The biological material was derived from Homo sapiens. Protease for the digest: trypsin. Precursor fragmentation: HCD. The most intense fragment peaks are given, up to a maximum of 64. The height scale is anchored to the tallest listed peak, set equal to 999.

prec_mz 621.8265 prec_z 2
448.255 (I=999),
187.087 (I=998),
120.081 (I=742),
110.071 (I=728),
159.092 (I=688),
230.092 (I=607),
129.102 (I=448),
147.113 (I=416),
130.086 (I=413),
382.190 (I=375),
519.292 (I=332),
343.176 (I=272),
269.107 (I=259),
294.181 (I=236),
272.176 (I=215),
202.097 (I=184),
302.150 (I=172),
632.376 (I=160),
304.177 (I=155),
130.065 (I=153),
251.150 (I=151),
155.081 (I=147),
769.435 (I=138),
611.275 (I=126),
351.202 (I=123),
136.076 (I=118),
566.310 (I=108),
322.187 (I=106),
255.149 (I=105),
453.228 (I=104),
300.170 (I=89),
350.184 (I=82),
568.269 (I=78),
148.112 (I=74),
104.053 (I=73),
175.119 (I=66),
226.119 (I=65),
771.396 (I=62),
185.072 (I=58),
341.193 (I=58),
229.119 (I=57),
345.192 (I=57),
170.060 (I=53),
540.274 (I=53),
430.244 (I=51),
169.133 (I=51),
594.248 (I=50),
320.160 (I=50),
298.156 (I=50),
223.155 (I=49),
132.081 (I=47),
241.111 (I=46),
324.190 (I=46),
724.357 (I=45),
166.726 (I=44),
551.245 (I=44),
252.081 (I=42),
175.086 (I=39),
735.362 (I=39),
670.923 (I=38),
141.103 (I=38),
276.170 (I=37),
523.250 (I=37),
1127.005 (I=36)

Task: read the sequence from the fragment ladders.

The 2+ precursor at m/z 621.8265 corresponds to a neutral mass of 1241.638 Da.

y series, C-terminal end first, starting from the mass of water plus a proton (19.018):
y1 147.113: +128.095 = K
y2 294.181: +147.068 = F
y3 351.202: +57.021 = G
y4 448.255: +97.053 = P
y5 519.292: +71.037 = A
y6 632.376: +113.084 = L/I
y7 769.435: +137.059 = H
Subtracting the last y ion from MH+: 473.21 = unidentified residues

b series read N-terminus first; origin at a proton (1.007):
b(n) 230.092: +229.085 = maybe D + N; order not shown
b(n) 343.176: +113.084 = L/I
b(n) 611.275: +268.099 = maybe H + M; order not shown
b(n) 724.357: +113.082 = L/I

b 343.176 plus y 769.435 differs from the neutral mass plus two protons by 131.04 = M

Together the steps give (229.085 Da)LMHLAPGFK, with each open stretch written as its mass. Read L as L or I.

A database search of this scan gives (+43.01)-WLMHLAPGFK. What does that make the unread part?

- (+43.01)-W: calculated 229.085, observed 229.085
Its calculated mass is 1241.638 Da, and the precursor gives 1241.638.

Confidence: high, 99%
Fragment ions: 104.053: imm M | 110.071: imm H | 120.081: imm F | 129.102: y1-H2O | 130.086: y1-NH3 | 147.113: y1 | 155.081: int(PG) | 159.092: imm W | 202.097: a1 | 223.155: int(HL-CO) | 226.119: int(APG) | 230.092: b1 | 241.111: int(MH-CO) | 251.150: int(HL) | 269.107: int(MH) | 276.170: y2-H2O | 294.181: y2 | 302.150: int(PGF) | 322.187: int(HLA) | 343.176: b2 | 351.202: y3 | 382.190: int(LMH) | 430.244: y4-H2O | 448.255: y4 | 453.228: int(MHLA) | 519.292: y5 | 611.275: b4 | 632.376: y6 | 724.357: b5 | 769.435: y7